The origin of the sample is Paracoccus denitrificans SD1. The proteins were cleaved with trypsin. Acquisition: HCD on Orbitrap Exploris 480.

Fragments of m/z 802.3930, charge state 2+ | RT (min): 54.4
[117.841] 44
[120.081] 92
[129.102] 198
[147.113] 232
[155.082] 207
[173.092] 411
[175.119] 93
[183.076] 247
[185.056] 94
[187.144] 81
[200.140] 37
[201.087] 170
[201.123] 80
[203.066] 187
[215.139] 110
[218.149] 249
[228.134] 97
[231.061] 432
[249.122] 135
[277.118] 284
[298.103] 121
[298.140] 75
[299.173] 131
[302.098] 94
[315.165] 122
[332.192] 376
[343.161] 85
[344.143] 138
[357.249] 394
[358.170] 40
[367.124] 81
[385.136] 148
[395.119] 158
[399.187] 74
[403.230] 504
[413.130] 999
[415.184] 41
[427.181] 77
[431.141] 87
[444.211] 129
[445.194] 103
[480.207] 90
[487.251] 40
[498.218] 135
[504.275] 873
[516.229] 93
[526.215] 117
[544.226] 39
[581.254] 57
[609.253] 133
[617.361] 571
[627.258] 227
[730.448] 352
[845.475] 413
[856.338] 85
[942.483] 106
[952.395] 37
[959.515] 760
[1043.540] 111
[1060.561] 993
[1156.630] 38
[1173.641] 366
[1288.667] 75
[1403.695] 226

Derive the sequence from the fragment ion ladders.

The precursor ion at m/z 802.3930 carries charge 2+, so its neutral mass is 1602.771 Da.

y ladder from the C-terminus, baseline water + proton = 19.018:
y1 147.113: +128.095 = K
y2 218.149: +71.036 = A
y3 332.192: +114.043 = N
y4 403.230: +71.038 = A
y5 504.275: +101.045 = T
y6 617.361: +113.086 = L/I
y7 730.448: +113.087 = L/I
y8 845.475: +115.027 = D
y9 959.515: +114.040 = N
y10 1060.561: +101.046 = T
y11 1173.641: +113.080 = L/I
y12 1288.667: +115.026 = D
y13 1403.695: +115.028 = possibly D
The whole peptide (MH+) lies 200.08 above the last y ion, matching tentatively A + E, order unknown

b series, read from the N-terminus, starting from a proton (1.007):
b2 201.087: +200.080 = tentatively A + E, or C + P, order unknown
b4 431.141: +230.054 = possibly D + D
b5 544.226: +113.085 = L/I

From these steps alone: [200.080 Da][115.028 Da]DLTNDLLTANAK. Read L as L or I.

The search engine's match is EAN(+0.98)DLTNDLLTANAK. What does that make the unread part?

200.080 Da is EA, whose residues add up to 200.080.
115.028 Da is N(+0.98), whose residues add up to 115.027.
The peptide's calculated mass is 1602.774 Da.

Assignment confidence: 0.99
Peak assignments:
413.130  b4-H2O
1060.561  y10
504.275  y5
959.515  y9
617.361  y6
403.230  y4
231.061  int(N(+0.98)D)
845.475  y8
173.092  a2
332.192  y3
1173.641  y11
730.448  y7
218.149  y2
183.076  b2-H2O
147.113  y1
627.258  b6-H2O
1403.695  y13
129.102  y1-H2O
203.066  int(N(+0.98)D-CO)
201.087  b2
344.143  int(N(+0.98)DL)
444.211  int(DLTN)
315.165  y3-NH3
298.103  b3-H2O
526.215  b5-H2O
1043.540  y10-NH3
215.139  int(LT)
942.483  y9-NH3
445.194  int(N(+0.98)DLT)
302.098  int(AN(+0.98)D)
516.229  a5
431.141  b4
343.161  int(NDL)
856.338  b8-H2O
187.144  int(LT-CO)
201.123  y2-NH3
1288.667  y12
415.184  int(AN(+0.98)DL)
358.170  int(TANA)
487.251  y5-NH3
544.226  b5
1156.630  y11-NH3
200.140  y2-H2O